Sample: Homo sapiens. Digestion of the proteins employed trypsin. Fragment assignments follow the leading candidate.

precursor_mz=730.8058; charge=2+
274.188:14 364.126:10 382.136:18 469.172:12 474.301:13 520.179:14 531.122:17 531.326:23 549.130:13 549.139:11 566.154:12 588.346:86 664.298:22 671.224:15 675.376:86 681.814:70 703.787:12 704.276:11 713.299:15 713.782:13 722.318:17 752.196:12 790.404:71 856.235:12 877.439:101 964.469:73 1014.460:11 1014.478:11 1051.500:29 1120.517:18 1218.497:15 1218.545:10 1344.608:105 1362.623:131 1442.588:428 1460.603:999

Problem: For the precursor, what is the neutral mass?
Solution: Using (m/z − 1.00728) × 2, the mass is 1459.597 Da.

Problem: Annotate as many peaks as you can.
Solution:
274.188: y2 +VR
474.301: y4 +SI
531.326: y5 +G
588.346: y6 +G
675.376: y7 +S
790.404: y8 +D
877.439: y9 +S
964.469: y10 +S
1051.500: y11 +S
1218.497: y12 +S(+79.97)
1120.517: y12-H3PO4
566.154: b5-H2O
856.235: b8-NH3
681.814: parent-H3PO4^2
1460.603: parent

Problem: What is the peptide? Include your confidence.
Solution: QNS(+79.97)SSSDSGGSIVR (probable)

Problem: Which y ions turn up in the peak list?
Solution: y2, y4, y5, y6, y7, y8, y9, y10, y11 and y12.

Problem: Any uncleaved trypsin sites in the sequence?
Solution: No site was missed.

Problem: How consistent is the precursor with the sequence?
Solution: The calculated m/z equals 730.8043; accordingly, the error equals +2.1 ppm.